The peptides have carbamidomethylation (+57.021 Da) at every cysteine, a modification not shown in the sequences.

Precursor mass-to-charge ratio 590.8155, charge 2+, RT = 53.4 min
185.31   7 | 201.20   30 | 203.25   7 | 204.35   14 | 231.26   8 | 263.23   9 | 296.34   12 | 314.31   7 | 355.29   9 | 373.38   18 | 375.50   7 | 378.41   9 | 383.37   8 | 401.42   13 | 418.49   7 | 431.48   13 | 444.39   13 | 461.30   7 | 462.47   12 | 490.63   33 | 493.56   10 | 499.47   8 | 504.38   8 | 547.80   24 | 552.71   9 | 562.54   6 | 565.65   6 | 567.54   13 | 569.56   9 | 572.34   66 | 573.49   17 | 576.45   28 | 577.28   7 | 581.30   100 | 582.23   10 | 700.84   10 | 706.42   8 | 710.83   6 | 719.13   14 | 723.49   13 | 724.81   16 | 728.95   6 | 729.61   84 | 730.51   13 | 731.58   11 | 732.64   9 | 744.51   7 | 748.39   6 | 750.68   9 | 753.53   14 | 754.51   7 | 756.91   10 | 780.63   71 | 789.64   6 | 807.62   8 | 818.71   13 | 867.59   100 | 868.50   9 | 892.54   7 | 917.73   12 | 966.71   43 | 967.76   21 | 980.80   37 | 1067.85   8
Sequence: unknown
Observed mass: 1179.616 Da

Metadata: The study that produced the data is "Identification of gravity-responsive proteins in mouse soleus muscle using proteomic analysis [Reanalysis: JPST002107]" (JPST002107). The origin of the sample is Mus musculus. Protease used: trypsin. Instrument of acquisition: LTQ Orbitrap Elite. MS2 resolution: low (0.5 m/z tolerance).